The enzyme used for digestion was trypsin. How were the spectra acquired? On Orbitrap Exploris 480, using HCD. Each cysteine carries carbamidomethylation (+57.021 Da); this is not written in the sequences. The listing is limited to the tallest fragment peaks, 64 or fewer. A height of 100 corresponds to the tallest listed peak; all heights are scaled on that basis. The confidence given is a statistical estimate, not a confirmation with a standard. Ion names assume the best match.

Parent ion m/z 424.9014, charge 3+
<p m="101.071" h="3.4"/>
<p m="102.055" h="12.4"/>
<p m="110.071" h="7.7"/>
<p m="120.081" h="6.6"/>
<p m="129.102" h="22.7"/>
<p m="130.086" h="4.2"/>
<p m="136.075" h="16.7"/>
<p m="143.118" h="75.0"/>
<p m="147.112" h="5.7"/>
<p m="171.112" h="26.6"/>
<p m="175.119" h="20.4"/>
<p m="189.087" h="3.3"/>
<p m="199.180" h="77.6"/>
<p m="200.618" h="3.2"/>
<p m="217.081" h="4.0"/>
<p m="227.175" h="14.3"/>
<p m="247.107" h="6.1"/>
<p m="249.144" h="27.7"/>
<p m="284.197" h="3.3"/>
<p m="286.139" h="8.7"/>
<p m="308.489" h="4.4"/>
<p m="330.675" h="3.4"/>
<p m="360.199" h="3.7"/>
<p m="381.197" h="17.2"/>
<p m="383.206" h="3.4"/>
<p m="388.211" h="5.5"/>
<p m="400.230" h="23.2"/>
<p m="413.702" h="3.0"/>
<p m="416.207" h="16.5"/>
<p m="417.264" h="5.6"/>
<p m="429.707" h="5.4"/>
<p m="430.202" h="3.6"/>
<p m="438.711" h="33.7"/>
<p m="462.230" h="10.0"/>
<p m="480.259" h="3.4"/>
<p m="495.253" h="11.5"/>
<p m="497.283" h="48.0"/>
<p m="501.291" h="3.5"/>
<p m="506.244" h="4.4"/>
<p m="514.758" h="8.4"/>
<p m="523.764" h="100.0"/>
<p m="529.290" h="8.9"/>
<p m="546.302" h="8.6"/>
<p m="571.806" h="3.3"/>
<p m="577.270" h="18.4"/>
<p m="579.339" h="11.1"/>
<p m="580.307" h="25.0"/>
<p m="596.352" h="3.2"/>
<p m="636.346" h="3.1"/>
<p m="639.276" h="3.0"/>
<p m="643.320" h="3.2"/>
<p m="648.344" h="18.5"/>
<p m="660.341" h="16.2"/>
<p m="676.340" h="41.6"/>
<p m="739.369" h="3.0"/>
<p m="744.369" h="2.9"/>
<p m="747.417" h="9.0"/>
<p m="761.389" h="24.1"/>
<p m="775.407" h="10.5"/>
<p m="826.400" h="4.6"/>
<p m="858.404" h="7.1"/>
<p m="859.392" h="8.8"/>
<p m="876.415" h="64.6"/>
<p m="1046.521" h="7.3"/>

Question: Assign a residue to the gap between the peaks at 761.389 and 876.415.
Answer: The difference is 115.026, which corresponds to aspartate (D), residue mass 115.027.

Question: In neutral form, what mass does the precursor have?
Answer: Multiplying (m/z − 1.00728) by 3 gives a neutral mass of 1271.682 Da.

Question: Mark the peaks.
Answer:
  175.119 y1
  546.302 y4
  660.341 y5
  330.675 y5++
  761.389 y6
  381.197 y6++
  876.415 y7
  438.711 y7++
  495.253 y8++
  1046.521 y9
  523.764 y9++
  580.307 y10++
  227.175 b2
  284.197 b3
  400.230 y3-NH3
  200.618 y3-NH3++
  643.320 y5-NH3
  744.369 y6-NH3
  858.404 y7-H2O
  859.392 y7-NH3
  429.707 y7-H2O++
  430.202 y7-NH3++
  514.758 y9-H2O++
  199.180 a2
  143.118 IG-CO internal
  171.112 IG internal
  189.087 DT-CO internal
  217.081 DT internal
  286.139 GID internal
  102.055 Imm-E

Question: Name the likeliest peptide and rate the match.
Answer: IIGIDTNENKR
Chance of being right: 99%
Probable co-eluting peptide: RGMAIEDPSCPHGIR/4 at m/z 424.71, with b4 416.207, b5 529.290, y5 579.339, y6 739.369, y7 826.400